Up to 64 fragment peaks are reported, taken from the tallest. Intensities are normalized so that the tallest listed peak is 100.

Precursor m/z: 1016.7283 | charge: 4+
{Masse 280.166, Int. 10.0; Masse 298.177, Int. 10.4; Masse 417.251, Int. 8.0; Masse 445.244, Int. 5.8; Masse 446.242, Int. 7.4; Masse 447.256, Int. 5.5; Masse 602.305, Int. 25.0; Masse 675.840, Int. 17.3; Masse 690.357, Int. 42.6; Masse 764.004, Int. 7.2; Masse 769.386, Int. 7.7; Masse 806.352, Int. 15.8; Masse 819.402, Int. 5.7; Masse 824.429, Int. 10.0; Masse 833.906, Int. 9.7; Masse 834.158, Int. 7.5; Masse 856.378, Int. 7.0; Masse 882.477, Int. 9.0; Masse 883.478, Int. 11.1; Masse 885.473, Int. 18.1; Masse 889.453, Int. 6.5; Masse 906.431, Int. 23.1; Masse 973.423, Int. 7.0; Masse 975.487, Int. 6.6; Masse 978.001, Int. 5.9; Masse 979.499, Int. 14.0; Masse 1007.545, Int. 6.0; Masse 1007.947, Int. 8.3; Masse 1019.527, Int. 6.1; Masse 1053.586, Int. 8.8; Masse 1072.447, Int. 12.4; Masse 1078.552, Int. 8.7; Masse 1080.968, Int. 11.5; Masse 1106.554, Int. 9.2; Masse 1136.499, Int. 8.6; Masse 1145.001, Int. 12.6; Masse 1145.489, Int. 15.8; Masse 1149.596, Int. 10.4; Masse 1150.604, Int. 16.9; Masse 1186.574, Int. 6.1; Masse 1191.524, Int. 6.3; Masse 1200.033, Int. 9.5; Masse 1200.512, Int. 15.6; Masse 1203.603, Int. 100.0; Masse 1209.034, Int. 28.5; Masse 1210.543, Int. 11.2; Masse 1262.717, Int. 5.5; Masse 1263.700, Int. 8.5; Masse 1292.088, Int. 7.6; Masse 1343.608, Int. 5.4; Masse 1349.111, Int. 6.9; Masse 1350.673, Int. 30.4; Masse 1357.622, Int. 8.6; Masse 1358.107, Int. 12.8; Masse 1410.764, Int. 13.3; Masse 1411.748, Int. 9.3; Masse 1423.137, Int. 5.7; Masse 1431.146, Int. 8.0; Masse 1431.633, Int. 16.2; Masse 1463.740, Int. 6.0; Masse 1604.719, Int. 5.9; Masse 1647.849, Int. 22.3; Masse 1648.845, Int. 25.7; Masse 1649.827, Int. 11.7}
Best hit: EQSGEHNQQKDQQSSFSSQQQPSIFPSLSEPFANNK, probable, 90%
PTMs: none | Cleavages seen: 14 of 35 | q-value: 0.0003 | From protein: m7GpppN-mRNA hydrolase (DCP2, P53550) | Position in protein: 306-341 | Organism: Saccharomyces cerevisiae | Observed mass: 4062.884 Da | Stretches of unproven order: E1-S15, F16-S17, S18-Q19, P22-S23, P31-F32, A33-K36
Ion assignments: 280.166 int PSI-H2O, 298.177 int PSI, 445.244 int PSIF, 446.242 y4, 602.305 y11 2+, 675.840 y12 2+, 690.357 y6, 806.352 b21 3+, 819.402 y7, 824.429 y15 2+, 856.378 b15 2+, 906.431 y8, 973.423 b17 2+, 1007.947 b18-H2O 2+, 1019.527 y9, 1072.447 b19-NH3 2+, 1080.968 b19 2+, 1106.554 y10, 1136.499 b20-NH3 2+, 1145.001 b20 2+, 1186.574 y11-NH3, 1200.033 b21-H2O 2+, 1200.512 b21-NH3 2+, 1203.603 y11, 1209.034 b21 2+, 1349.111 b24-NH3 2+, 1350.673 y12, 1357.622 b24 2+, 1431.146 b25 2+, 1463.740 y13, 1647.849 y15, 1648.845 y15 iso1

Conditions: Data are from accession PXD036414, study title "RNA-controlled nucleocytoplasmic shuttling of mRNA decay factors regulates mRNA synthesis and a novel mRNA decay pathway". Origin (species): Saccharomyces cerevisiae. Experimental condition: treatment: anti-FLAG pull-down (bait Xrn1-FLAG); extract: SDS-PAGE in-gel tryptic digest. Protease: trypsin. Tandem mass spectra were obtained on Q Exactive by means of HCD fragmentation.